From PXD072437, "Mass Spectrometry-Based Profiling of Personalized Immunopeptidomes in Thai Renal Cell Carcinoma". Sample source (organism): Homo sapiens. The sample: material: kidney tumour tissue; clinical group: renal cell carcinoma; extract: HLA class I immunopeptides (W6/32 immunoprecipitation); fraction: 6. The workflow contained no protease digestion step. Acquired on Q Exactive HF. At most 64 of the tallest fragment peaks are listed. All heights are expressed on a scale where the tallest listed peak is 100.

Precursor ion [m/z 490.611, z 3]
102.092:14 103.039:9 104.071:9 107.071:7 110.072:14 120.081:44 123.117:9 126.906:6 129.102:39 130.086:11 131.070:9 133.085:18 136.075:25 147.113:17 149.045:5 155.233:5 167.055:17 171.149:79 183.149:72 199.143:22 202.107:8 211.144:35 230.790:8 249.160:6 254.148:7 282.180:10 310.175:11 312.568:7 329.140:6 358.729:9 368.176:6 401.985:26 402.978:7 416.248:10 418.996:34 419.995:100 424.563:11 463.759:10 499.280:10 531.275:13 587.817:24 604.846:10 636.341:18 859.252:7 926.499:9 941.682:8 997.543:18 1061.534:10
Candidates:
- VVPLATYM[Oxidation]RIYK (0.90)
Molecular formula: C69H112N16O17S
Matched intensity: 36%
Bonds covered: 5 of 11
From protein: Large ribosomal subunit protein eL21 (RPL21, P46778)
Position in protein: 24-35
Organism: Homo sapiens
Annotated peaks:
y1 +K: 147.113
y2 +Y: 310.175
y8: 1061.534
y8++: 531.275
y9++ +L: 587.817
y10++ +P: 636.341
y10+++: 424.563
b2 +VV: 199.143
y1-H2O: 129.102
y1-NH3: 130.086
y8-CH4SO: 997.543
a2: 171.149
internal-PLA: 282.180
imm Y: 136.075